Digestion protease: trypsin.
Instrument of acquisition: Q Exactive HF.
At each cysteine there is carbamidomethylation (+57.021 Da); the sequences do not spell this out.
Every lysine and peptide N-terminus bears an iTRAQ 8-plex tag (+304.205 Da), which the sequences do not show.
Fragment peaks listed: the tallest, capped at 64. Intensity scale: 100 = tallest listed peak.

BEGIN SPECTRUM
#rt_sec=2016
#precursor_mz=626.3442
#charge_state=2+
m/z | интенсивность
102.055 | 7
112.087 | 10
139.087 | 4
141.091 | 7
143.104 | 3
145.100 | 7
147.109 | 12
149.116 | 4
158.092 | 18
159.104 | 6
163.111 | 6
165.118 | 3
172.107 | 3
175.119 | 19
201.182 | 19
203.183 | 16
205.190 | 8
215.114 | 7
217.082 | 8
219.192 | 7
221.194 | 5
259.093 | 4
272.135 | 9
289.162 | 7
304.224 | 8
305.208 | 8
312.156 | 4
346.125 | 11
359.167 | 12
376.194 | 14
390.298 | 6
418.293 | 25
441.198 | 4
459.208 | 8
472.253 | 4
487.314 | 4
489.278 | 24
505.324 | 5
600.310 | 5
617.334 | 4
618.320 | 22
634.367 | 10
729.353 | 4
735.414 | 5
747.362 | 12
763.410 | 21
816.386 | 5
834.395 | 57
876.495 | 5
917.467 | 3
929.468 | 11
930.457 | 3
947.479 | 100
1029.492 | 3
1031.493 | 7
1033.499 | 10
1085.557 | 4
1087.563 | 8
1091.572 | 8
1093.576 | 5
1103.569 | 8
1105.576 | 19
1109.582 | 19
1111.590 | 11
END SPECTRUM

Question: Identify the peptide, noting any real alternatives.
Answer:
  LSEELSGGR (high)

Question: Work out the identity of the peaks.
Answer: 834.40 y8 | 418.29 b1 | 489.28 y5 | 618.32 y6 | 763.41 b4 | 175.12 y1 | 158.09 y1-NH3 | 376.19 y4 | 747.36 y7 | 359.17 y4-NH3 | 346.13 int(SEE) | 112.09 imm. R-NH3 | 634.37 b3 | 272.14 y3-NH3 | 459.21 int(SEEL) | 217.08 int(SE) | 289.16 y3 | 215.11 y2-NH3 | 102.06 imm. E | 390.30 a1 | 735.41 a4 | 505.32 b2 | 816.39 y8-H2O | 600.31 y6-H2O | 876.50 b5 | 472.25 y5-NH3 | 259.09 int(EE) | 729.35 y7-H2O | 487.31 b2-H2O | 617.33 prec-H2O(2+)